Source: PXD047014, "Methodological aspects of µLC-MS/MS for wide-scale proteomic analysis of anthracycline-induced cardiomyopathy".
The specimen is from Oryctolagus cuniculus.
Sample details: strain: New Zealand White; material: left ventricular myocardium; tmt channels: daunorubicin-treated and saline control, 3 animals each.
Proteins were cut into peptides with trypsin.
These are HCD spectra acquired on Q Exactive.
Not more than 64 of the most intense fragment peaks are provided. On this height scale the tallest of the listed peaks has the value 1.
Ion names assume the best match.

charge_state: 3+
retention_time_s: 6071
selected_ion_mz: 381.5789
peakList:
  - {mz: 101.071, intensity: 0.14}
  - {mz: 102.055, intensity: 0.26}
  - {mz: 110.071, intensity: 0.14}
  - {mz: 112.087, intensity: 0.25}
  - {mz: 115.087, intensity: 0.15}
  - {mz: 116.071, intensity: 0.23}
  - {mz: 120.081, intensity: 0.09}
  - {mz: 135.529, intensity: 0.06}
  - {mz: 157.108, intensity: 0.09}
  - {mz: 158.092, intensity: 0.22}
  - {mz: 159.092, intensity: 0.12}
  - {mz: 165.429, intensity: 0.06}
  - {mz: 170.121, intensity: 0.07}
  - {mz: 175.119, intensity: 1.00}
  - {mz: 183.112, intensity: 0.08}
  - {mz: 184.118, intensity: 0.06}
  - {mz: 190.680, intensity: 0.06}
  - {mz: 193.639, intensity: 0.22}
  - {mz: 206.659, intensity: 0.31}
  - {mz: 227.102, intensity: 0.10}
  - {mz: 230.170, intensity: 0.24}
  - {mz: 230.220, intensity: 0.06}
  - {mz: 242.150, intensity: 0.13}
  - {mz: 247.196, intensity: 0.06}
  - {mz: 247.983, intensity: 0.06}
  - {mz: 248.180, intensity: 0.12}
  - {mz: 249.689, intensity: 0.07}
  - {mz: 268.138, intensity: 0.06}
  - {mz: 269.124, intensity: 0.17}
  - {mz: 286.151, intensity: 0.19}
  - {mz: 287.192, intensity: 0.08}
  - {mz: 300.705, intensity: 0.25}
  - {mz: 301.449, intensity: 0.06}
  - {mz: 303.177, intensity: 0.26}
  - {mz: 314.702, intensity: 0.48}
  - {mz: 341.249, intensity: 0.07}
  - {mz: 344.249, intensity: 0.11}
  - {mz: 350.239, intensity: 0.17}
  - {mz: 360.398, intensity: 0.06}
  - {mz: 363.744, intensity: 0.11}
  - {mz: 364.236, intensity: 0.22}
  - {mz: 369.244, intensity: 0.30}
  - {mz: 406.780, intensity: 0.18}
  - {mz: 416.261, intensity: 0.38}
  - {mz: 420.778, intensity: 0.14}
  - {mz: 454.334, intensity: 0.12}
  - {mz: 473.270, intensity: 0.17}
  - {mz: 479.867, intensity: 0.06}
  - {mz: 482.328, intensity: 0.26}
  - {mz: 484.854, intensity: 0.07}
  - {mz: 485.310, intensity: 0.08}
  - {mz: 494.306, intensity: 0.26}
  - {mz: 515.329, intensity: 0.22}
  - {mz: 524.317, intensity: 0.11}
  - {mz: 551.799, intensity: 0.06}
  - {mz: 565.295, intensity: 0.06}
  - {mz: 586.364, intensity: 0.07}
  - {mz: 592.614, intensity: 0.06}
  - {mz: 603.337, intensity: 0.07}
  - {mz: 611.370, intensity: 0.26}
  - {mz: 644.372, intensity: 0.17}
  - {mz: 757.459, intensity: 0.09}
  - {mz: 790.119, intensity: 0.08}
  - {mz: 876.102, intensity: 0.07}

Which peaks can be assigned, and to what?
y1 +R (175.119); y2 +Q (303.177); y3 +L (416.261); y4 +V (515.329); y5 +E (644.372); y6 +I (757.459); b1++ +[TMT6plex]-R (193.639); b3++ +IE (314.702); b4++ +V (364.236); b5++ +L (420.778); y1-H2O (157.108); y1-NH3 (158.092); y2-NH3 (286.151); b2-NH3 (482.328); b3-NH3 (611.370); internal LQ (242.150); imm(Q) (101.071); imm(E) (102.055); imm(R-NH3) (112.087); tag ion (230.170)

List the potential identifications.
[TMT6plex]-RIEVLQR
Confidence: 0.99

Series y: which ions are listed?
y1, y2, y3, y4, y5 and y6.

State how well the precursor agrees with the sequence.
The calculated m/z equals 381.5784; accordingly, the error equals +1.3 ppm.